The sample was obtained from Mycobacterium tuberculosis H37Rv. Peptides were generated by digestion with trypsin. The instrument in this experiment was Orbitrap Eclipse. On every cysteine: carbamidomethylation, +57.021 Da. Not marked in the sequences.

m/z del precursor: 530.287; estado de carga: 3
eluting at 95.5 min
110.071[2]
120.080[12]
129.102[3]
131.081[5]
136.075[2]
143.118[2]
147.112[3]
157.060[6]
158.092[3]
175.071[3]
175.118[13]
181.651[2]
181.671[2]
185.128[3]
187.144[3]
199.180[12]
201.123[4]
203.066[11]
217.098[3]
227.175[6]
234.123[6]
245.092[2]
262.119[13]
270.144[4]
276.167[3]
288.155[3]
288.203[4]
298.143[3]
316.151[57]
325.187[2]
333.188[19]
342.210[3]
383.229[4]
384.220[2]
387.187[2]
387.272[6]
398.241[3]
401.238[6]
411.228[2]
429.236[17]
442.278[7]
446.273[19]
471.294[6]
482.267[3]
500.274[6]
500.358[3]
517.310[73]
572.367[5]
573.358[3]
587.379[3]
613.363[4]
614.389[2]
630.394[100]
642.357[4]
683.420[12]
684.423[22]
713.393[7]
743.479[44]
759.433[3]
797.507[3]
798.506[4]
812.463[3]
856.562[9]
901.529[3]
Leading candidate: QNVFLDGNSNLVLR (0.90)
Elemental formula: C69H113N21O22 | Cleavages seen: 5 of 13 | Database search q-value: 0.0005 | Organism: Mycobacterium tuberculosis | Measured neutral mass: 1587.839 Da
Fragment ions: y1+ (175.12), y2+ (288.20), y3+ (387.27), y4+ (500.36), y5+ (614.39), y1-NH3+ (158.09), y6-H2O+ (683.42), y6-H2O++ (342.21), immonium F (120.08)
Further peaks fit a co-eluting peptide: SDLLIALGTR (2+), giving b2+ (203.07), y2+ (276.17), b3+ (316.15), y3+ (333.19), b4+ (429.24), y4+ (446.27), y5+ (517.31), y6+ (630.39), y7+ (743.48), y8+ (856.56)